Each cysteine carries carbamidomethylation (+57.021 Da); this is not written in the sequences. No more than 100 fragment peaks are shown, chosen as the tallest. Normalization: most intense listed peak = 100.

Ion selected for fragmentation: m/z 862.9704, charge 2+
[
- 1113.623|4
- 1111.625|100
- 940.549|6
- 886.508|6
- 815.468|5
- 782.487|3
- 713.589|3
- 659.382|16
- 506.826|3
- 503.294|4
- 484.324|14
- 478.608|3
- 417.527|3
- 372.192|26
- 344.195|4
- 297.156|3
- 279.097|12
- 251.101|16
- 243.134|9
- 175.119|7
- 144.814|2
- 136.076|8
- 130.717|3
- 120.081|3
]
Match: [-17.0265]-QFLLEPGAAGVGVGIGTR - probable
Monoisotopic mass: 1723.9257 Da; Precursor error: +0.3 ppm; Matched intensity: 70%; Cleavages seen: 7 of 17; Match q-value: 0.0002; Protein: Uncharacterized protein (TB927.1.3310, Q4GYP2); Position in protein: 61-78; Residues the ladder does not order: Q1-L3, L4-E5, P6-A8, G10-V11, G12-V13, G14-T17
Ion assignments:
120.081: immonium F
175.119: y1
243.134: internal-LE
297.156: internal-PGAA
344.195: a3
372.192: b3
503.294: y5
659.382: y7
815.468: y9
886.508: y10
1111.625: y13

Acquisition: The sample material stems from Trypanosoma brucei. BioID streptavidin enrichment; short SDS-PAGE single band, reduction, alkylation, in-gel trypsin digest; nanoLC C18 108 min gradient on Q Exactive, positive mode, top-12 data-dependent HCD. Sample details: material: cells; time: bloodstream form. enzyme=trypsin. The data come from Q Exactive. Where isotope peaks gave a fragment's charge, it was converted to its singly charged m/z.